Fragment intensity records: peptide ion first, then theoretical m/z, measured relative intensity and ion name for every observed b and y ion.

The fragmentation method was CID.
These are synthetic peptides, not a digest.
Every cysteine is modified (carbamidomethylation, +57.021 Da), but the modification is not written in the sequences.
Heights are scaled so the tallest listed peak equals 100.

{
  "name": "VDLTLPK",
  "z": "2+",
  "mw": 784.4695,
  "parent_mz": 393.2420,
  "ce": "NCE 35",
  "productMz": [147.1128, 215.1026, 244.1656, 286.1943, 328.1867, 343.7078, 357.2496, 429.2344, 458.2973, 542.3184, 571.3813, 686.4083],
  "rel_int": [2, 49, 15, 3, 11, 5, 14, 4, 28, 6, 100, 34],
  "ion": ["y1", "b2", "y2", "y5 2+", "b3", "y6 2+", "y3", "b4", "y4", "b5", "y5", "y6"]
}

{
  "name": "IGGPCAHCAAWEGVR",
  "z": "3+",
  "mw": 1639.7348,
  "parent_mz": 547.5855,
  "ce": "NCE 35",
  "productMz": [171.1128, 228.1343, 323.6690, 331.2088, 359.1876, 460.2514, 462.6944, 474.7214, 485.2177, 498.2129, 578.7695, 591.2526, 646.3307, 655.7739, 658.7848, 693.3137, 707.3112, 717.3679, 735.8219, 764.3326, 788.4050, 948.4356, 995.4186],
  "rel_int": [2, 1, 2, 8, 2, 9, 2, 4, 2, 6, 2, 2, 11, 6, 3, 1, 15, 6, 44, 100, 2, 1, 1],
  "ion": ["b2", "b3", "y5 2+", "y3", "y6 2+", "y4", "b9 2+", "y8 2+", "b5", "b10 2+", "y10 2+", "b11 2+", "y5", "b12 2+", "y11 2+", "b7", "y12 2+", "y6", "y13 2+", "y14 2+", "y7", "y8", "b10"]
}

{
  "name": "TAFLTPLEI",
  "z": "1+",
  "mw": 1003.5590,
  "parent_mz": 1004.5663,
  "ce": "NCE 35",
  "productMz": [433.2445, 471.2813, 534.2922, 572.3290, 631.3450, 685.4131, 744.4291, 832.4815, 873.4716],
  "rel_int": [2, 100, 12, 19, 2, 6, 9, 8, 51],
  "ion": ["b4", "y4", "b5", "y5", "b6", "y6", "b7", "y7", "b8"]
}

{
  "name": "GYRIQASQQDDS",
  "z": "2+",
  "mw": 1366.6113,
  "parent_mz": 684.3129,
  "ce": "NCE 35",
  "productMz": [221.0768, 336.1038, 377.1932, 452.7354, 464.1623, 490.2773, 516.7647, 574.2706, 592.2209, 618.3358, 631.7916, 655.8022, 689.3729, 750.2900, 776.4050, 878.3486, 904.4636, 991.4327, 1032.5221, 1147.5338],
  "rel_int": [1, 3, 26, 1, 22, 17, 11, 52, 13, 68, 100, 2, 21, 32, 31, 12, 46, 26, 25, 8],
  "ion": ["y2", "y3", "b3", "b8 2+", "y4", "b4", "b9 2+", "y10 2+", "y5", "b5", "b11 2+", "y11 2+", "b6", "y7", "b7", "y8", "b8", "y9", "b9", "y10"]
}

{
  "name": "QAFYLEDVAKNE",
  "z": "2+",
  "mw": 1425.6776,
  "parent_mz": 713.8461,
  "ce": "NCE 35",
  "productMz": [262.1034, 347.1714, 390.1983, 461.2354, 510.2347, 540.7640, 560.3038, 583.2980, 614.2982, 623.3188, 640.3195, 649.8168, 675.3308, 752.3614, 804.3734, 867.3883, 917.4575, 966.4567, 1037.4939, 1080.5208, 1165.5887, 1227.5892, 1279.6317, 1298.6263],
  "rel_int": [40, 15, 45, 45, 13, 8, 34, 28, 21, 26, 100, 19, 47, 15, 55, 19, 42, 36, 51, 40, 55, 26, 6, 4],
  "ion": ["y2", "b3", "y3", "y4", "b4", "y9 2+", "y5", "b10 2+", "y10 2+", "b5", "b11 2+", "y11 2+", "y6", "b6", "y7", "b7", "y8", "b8", "b9", "y9", "b10", "y10", "b11", "y11"]
}

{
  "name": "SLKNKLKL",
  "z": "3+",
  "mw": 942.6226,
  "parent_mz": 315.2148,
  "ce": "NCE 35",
  "productMz": [132.1019, 187.1441, 201.1234, 251.1916, 260.1969, 286.1818, 308.2130, 342.7238, 372.2605, 373.2809, 406.7713, 428.8026, 443.2613, 571.3562, 615.4188],
  "rel_int": [4, 5, 15, 2, 6, 9, 5, 2, 100, 32, 34, 27, 4, 1, 1],
  "ion": ["y1", "y3 2+", "b2", "y4 2+", "y2", "b5 2+", "y5 2+", "b6 2+", "y6 2+", "y3", "b7 2+", "y7 2+", "b4", "b5", "y5"]
}